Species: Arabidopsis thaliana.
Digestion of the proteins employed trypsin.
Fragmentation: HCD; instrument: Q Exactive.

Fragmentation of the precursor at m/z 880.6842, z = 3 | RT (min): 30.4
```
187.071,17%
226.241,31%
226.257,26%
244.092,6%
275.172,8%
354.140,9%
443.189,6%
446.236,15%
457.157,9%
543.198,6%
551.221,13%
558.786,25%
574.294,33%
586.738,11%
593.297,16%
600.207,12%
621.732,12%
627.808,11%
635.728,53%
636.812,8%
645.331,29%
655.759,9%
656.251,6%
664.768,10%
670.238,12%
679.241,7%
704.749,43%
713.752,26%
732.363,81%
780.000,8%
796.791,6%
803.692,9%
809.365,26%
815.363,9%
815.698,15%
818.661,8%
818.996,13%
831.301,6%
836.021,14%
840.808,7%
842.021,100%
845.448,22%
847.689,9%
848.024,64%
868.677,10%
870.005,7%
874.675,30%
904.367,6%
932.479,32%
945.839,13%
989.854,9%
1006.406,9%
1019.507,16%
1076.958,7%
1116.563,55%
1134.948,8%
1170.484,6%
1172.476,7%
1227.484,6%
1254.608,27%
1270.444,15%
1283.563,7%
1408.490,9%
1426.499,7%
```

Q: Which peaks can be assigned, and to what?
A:
275.172 y3
446.236 y5
574.294 y7
645.331 y8
732.363 y9
845.448 y10
932.479 y11
1019.507 y12
1116.563 y13
558.786 y13^2
1283.563 y14
1006.406 y20^2
1134.948 y23^2
1227.484 y26^2
818.661 y26^3
187.071 b2
244.092 b3
443.189 b6
600.207 b12^2
1270.444 b13
635.728 b13^2
679.241 b14^2
593.297 y14-H3PO4^2
636.812 y15-H3PO4^2
354.140 b5-H2O
551.221 b12-H3PO4^2
1172.476 b13-H3PO4
586.738 b13-H3PO4^2
670.238 b14-H2O^2
1426.499 b15-H3PO4
713.752 b15-H3PO4^2
945.839 b19-H2O^2
848.024 precursor-H3PO4^3
874.675 precursor-H2O^3
818.996 y26^3 iso1

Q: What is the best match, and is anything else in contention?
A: GEGGAAADHHS[+79.9663]EASS[+79.9663]PSSLSAGAGNGAK
Confidence in the match: very likely